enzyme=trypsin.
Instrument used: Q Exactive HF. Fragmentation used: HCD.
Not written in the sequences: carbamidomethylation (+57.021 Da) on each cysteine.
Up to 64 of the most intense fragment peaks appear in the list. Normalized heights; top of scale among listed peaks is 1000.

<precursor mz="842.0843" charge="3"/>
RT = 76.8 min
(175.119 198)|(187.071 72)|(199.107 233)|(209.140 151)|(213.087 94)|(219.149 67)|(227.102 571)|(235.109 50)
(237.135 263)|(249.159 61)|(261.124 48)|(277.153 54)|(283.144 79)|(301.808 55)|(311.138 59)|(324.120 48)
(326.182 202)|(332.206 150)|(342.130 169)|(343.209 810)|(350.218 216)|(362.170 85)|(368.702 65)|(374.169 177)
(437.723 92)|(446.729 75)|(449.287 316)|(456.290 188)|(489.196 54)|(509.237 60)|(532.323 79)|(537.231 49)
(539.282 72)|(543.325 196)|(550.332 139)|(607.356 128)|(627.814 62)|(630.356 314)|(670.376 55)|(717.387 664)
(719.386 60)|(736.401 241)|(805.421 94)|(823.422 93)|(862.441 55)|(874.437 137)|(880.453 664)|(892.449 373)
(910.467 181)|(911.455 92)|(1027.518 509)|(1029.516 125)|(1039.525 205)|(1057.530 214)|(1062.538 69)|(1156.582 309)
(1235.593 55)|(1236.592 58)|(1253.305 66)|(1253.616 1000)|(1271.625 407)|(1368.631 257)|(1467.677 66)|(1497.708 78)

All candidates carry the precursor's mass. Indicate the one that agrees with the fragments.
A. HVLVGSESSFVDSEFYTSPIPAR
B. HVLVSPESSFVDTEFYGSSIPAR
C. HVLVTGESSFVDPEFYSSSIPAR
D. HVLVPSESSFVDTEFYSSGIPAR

Answer: C

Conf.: 99%
Interpreted peaks: {"1253.616": "y11", "343.209": "y3", "880.453": "y8", "717.387": "y7", "227.102": "int. PE", "1027.518": "y9", "1271.625": "b12", "892.449": "b9-H2O", "449.287": "b4", "630.356": "y6", "237.135": "b2", "1368.631": "y12", "736.401": "b7", "199.107": "int. PE-CO", "350.218": "b3", "1057.530": "b10", "1039.525": "b10-H2O", "326.182": "y3-NH3", "175.119": "y1", "543.325": "y5", "456.290": "y4", "910.467": "b9", "374.169": "int. PEF", "342.130": "int. DPE", "209.140": "a2", "332.206": "b3-H2O", "550.332": "b5", "607.356": "b6", "805.421": "b8-H2O", "213.087": "int. DP", "823.422": "b8", "362.170": "int. FVD", "532.323": "b5-H2O", "283.144": "int. FY-CO", "1497.708": "b14", "446.729": "b9-H2O^2", "187.071": "int. GE", "368.702": "b7^2", "311.138": "int. FY", "1236.592": "y11-NH3", "1235.593": "y11-H2O", "862.441": "y8-H2O", "489.196": "int. DPEF", "235.109": "int. SF", "537.231": "int. PEFY", "324.120": "int. DPE-H2O"}